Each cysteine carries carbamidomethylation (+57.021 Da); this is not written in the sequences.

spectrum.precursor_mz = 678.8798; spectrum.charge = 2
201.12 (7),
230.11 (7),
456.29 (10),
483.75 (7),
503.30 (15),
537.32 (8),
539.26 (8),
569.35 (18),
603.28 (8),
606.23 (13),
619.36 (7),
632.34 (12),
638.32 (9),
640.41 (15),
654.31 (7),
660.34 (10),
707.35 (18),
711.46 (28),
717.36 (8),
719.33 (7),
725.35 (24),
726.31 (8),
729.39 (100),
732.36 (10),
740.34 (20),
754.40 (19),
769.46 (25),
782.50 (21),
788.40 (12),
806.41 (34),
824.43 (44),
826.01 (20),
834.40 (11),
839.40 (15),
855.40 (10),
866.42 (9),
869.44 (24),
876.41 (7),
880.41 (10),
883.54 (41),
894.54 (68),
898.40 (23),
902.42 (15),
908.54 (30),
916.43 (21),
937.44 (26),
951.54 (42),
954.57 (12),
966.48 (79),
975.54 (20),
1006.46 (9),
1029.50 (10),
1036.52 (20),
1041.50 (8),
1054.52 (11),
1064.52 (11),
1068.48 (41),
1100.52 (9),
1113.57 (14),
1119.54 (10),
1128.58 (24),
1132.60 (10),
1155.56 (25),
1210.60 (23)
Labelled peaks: 456.29 y4, 640.41 y6 +AL, 711.46 y7 +A, 782.50 y8 +A, 883.54 y9 +T, 954.57 y10 +A, 201.12 a2
Peptide: DLSSATAAALPLAR
P(correct): 90%
Modified residues: none; Formula: C58H101N17O20; Monoisotopic mass: 1355.7409 Da; Error: +3.1 ppm; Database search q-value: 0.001; Source protein: OST-HTH associated domain protein (BN1205_045610, V4ZCY6); Location: 705-718; Protein's organism: Toxoplasma gondii; Neutral mass: 1355.745 Da; Residues the ladder does not order: D1-S4, A9-L10, P11-R14

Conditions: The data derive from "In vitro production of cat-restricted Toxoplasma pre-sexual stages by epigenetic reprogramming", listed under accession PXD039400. Species in the dataset: Homo sapiens and Toxoplasma gondii RH. The study tests whether the transcription factors AP2XII-1 and AP2XI-2 repress merozoite genes in Toxoplasma tachyzoites. Human fibroblasts were infected with an RH strain in which both factors carry auxin-inducible degrons. The cells were treated with indole-3-acetic acid for 24, 32 or 48 h or mock-treated, and whole-proteome changes were measured in three biological replicates per condition. Sample conditions: strain: RH AP2XII-1 mAID / AP2XI-2 mAID; material: infected human foreskin fibroblast cells; genotype: AP2XII-1 and AP2XI-2 conditional double knockdown (auxin-inducible degron); treatment: indole-3-acetic acid (AP2 depletion); time: 48 h; medium: DMEM with 10% fetal bovine serum. Enzyme: trypsin. MS/MS acquired on Q Exactive HF.